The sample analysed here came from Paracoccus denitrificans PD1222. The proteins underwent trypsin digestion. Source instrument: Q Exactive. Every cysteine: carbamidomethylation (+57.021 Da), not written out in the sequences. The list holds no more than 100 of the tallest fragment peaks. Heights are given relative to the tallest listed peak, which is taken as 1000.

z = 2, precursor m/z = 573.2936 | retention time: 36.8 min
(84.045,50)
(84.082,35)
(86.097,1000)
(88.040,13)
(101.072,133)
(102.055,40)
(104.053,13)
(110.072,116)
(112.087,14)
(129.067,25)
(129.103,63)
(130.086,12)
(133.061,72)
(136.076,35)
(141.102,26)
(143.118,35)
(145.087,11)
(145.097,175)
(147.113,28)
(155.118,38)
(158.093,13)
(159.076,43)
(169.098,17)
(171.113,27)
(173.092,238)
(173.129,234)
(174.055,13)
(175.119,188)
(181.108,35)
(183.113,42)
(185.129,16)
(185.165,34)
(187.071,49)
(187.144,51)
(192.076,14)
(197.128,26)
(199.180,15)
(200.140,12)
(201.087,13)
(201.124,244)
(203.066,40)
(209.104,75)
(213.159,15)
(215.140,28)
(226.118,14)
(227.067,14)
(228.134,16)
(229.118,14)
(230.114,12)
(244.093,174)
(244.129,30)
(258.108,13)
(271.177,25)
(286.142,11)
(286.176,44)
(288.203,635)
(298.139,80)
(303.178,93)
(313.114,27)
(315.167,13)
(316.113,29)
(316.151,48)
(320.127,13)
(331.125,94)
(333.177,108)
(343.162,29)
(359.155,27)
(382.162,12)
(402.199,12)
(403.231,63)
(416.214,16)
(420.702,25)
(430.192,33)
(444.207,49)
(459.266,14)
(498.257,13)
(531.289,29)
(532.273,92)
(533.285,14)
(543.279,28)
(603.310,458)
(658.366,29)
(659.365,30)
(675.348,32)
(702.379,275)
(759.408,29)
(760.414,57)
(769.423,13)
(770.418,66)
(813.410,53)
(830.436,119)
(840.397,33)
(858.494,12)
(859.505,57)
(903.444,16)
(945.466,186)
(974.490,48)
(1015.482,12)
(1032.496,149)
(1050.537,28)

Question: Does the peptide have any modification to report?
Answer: The answer is no.

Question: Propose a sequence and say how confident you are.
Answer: LSDQVAEDIR (0.99)

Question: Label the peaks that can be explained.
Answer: 84.045: Imm-E-18; 86.097: Imm-L/I; 88.040: Imm-D; 101.072: Imm-Q; 102.055: Imm-E; 112.087: Imm-R-17; 143.118: int(VA-28); 158.093: y1-17; 171.113: int(VA); 173.092: int(AE-28); 173.129: a2; 175.119: y1; 183.113: b2-18; 200.140: int(QV-28); 201.087: int(AE); 201.124: b2; 203.066: int(SD); 228.134: int(QV); 229.118: int(DI); 244.093: int(DQ); 271.177: y2-17; 288.203: y2; 298.139: b3-18; 313.114: int(SDQ-18); 316.113: int(AED); 316.151: b3; 331.125: int(SDQ); 343.162: int(DQV); 403.231: y3; 416.214: a4; 430.192: int(SDQV); 444.207: b4; 532.273: y4; 543.279: b5; 603.310: y5; 702.379: y6; 813.410: y7-17; 830.436: y7; 945.466: y8; 1032.496: y9

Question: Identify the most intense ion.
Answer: mz=86.097; ion=Imm-L/I; description=the immonium ion of leucine or isoleucine